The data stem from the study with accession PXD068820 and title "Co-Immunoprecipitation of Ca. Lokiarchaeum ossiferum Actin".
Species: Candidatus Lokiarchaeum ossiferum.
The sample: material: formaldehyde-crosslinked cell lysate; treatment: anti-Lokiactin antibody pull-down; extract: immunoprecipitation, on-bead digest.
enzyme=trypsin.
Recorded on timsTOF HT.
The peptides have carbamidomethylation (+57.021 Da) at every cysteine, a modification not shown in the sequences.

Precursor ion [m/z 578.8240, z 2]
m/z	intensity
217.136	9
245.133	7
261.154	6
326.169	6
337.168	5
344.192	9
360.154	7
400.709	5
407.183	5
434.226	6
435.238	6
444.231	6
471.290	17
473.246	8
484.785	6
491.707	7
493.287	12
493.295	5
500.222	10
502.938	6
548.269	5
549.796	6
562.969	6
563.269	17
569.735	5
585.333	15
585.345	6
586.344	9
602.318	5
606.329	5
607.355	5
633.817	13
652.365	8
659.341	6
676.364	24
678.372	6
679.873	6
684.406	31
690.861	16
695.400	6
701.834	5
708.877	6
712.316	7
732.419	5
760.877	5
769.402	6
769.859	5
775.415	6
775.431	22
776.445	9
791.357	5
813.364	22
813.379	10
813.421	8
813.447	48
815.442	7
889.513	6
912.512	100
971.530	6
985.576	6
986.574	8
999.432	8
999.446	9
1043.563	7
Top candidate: LMVEVNPINK, near certain, 99%
PTMs: none
Formula: C51H89N13O15S
Calculated monoisotopic mass: 1155.6322 Da
Precursor error: +1.1 ppm
Share of listed intensity explained: 37%
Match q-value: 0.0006
From protein: Uncharacterized protein (NEF87_004036, A0ABY6HWJ0)
Precursor neutral mass: 1155.633 Da
Ions assigned:
217.136,a2
245.133,b2
261.154,y2
471.290,y4
473.246,b4
585.333,y5
684.406,y6
813.447,y7
912.512,y8
1043.563,y9